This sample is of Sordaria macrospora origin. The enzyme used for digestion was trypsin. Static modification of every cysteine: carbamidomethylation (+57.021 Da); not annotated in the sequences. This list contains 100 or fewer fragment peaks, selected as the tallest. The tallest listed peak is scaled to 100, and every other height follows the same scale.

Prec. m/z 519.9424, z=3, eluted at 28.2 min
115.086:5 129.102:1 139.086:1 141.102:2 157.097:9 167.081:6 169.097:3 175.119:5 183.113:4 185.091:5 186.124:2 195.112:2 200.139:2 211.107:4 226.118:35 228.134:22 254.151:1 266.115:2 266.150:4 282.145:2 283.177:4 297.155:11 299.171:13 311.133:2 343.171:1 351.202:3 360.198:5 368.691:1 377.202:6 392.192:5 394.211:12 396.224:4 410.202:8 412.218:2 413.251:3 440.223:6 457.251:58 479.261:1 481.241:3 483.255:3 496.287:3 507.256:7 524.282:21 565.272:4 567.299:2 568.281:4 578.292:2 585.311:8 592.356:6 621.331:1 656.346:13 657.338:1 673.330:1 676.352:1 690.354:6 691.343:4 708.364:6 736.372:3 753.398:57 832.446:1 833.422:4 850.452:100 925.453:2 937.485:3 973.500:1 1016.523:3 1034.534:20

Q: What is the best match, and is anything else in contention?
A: LNAPQPSPPAQPGQR
How sure: almost certain, 99%

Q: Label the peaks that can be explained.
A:
850.452: y8
457.251: y4
753.398: y7
226.118: int. PQ
228.134: b2
524.282: b5
1034.534: y10
299.171: b3
656.346: y6
394.211: int. APQP
297.155: int. APQ
157.097: int. PS-28
410.202: int. PQPS
585.311: y5
507.256: b5-17
708.364: b7
690.354: b7-18
440.223: y4-17
167.081: int. PS-18
377.202: y7^2
175.119: y1
185.091: int. PS
360.198: y3
691.343: b7-17
833.422: y8-17
211.107: b2-17
396.224: b4
266.150: int. PPA
568.281: y5-17
937.485: y9
169.097: int. AP
1016.523: y10-18
496.287: a5
736.372: y7-17
578.292: int. PSPPAQ
195.112: int. PP
282.145: b3-17
141.102: int. AP-28
200.139: a2
657.338: y13-17^2
973.500: b10
621.331: b6
343.171: y3-17
368.691: y7-17^2

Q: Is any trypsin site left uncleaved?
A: No missed sites.

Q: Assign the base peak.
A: m/z 850.452 is identified as y8, representing the last 8 residues (PPAQPGQR), charge 1+.

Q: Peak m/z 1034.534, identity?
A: m/z 1034.534 is y10: the last 10 residues (PSPPAQPGQR), charge 1+.